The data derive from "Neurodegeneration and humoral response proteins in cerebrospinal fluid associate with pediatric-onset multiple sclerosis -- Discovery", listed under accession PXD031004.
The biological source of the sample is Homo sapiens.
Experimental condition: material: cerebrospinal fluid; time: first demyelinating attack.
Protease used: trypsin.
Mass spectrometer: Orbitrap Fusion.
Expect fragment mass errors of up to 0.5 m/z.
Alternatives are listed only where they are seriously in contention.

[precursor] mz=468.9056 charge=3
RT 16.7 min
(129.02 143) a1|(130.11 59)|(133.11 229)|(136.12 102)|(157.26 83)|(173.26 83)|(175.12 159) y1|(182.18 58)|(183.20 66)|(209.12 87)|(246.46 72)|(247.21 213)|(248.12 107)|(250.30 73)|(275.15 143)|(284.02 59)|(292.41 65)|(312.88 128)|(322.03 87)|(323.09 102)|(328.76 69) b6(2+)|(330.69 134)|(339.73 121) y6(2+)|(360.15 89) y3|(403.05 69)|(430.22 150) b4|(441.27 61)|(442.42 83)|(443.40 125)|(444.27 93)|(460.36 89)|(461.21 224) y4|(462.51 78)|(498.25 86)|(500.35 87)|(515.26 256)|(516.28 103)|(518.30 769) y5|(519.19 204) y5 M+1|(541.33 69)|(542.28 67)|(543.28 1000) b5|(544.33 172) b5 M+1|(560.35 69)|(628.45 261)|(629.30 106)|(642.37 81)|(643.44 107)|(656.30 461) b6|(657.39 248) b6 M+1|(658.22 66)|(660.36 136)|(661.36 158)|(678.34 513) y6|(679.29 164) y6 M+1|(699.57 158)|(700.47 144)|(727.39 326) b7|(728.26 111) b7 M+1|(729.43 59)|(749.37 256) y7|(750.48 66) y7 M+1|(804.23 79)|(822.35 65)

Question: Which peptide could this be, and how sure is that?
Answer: {"RSEGLLAC(+57.02)GTNAR": "99%"}